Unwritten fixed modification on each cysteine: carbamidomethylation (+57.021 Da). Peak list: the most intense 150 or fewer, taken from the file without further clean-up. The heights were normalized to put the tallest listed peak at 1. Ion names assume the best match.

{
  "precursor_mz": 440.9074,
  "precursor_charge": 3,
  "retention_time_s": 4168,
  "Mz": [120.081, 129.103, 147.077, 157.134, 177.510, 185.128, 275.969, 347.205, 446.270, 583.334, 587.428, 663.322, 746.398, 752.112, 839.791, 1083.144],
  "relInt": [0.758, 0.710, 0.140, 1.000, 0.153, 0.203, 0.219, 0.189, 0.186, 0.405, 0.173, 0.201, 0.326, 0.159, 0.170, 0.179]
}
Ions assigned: immonium F (120.081) | a_2+ (157.134) | b_2+ (185.128) | y_3+ (347.205) | y_4+ (446.270) | y_5+ (583.334) | y_6+ (746.398)
Putative peptide: ALFDKYHVTAR (prob. 99%)
Modifications: none
Elemental formula: C61H93N17O16
Precursor error: +1.3 ppm
Intensity explained: 59%
Backbone bonds with an ion: 5 of 10
From protein: Uncharacterized protein (LtaPh_2710600, A0A640KKI3)
Organism: Leishmania tarentolae
Order taken from the database: A1-L2, F3-K5, T9-R11

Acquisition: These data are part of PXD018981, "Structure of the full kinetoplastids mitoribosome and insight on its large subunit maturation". Organisms in this study: Leishmania tarentolae and Trypanosoma cruzi cruzi. Digestion enzyme: trypsin. The measurements were made on Q Exactive.